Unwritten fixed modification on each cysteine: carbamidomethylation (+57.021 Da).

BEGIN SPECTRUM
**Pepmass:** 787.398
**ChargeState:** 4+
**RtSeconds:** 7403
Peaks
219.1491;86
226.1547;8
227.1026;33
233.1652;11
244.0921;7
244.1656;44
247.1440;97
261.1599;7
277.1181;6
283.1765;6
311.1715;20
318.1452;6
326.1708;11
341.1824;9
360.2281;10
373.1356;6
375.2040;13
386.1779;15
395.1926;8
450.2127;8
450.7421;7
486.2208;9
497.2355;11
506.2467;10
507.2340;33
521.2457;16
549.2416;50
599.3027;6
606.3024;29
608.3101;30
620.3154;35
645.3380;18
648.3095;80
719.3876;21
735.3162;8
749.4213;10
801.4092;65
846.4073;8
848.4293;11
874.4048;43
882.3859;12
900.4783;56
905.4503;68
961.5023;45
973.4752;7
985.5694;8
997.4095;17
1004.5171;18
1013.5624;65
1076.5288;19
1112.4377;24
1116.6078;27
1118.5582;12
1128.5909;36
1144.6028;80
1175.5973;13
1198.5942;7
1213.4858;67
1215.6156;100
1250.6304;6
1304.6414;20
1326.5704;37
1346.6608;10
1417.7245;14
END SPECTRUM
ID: RDNYVPEVSALDQELIEVDPDTKEMLK
Confidence: strong
Runners-up: none close
Molecular formula: C136H220N34O49S
Monoisotopic mass: 3145.5489 Da
Share of listed intensity explained: 28%
Backbone bonds with an ion: 12 of 26
Protein match: Small ribosomal subunit protein eS17 (zgc:114188, A0A8P4KQ87)
Residues: 81-107
Neutral mass: 3145.563 Da
Residues whose order the peaks leave open: R1-N3, S9-L15, P20-D21, T22-K27
Assigned peaks:
| m/z | ion |
|---|---|
| 326.1708 | int(VPE) |
| 373.1356 | int(DQE) |
| 386.1779 | b3+ |
| 486.2208 | int(LDQE) |
| 521.2457 | a4+ |
| 549.2416 | b4+ |
| 620.3154 | a5+ |
| 648.3095 | b5+ |
| 749.4213 | y6+ |
| 801.4092 | y21+++ |
| 846.4073 | a7+ |
| 874.4048 | b7+ |
| 961.5023 | y8+ |
| 973.4752 | b8+ |
| 1076.5288 | y9+ |
| 1175.5973 | y10+ |
| 1304.6414 | y11+ |
| 1417.7245 | y12+ |
Probably mixed in: VFITDDFNDMMPK/2 at m/z 786.86, with y2+ 244.1656, b2+ 247.1440, b3+ 360.2281, y3+ 375.2040, y4+ 506.2467, y6+ 735.3162, y7+ 882.3859, y8+ 997.4095, y9+ 1112.4377, y10+ 1213.4858, y11+ 1326.5704

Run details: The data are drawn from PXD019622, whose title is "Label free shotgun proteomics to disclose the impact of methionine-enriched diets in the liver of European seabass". Species: Dicentrarchus labrax. Sample details: material: liver; time: 85 days of feeding. Proteins were proteolysed with trypsin. MS/MS acquired on Q Exactive.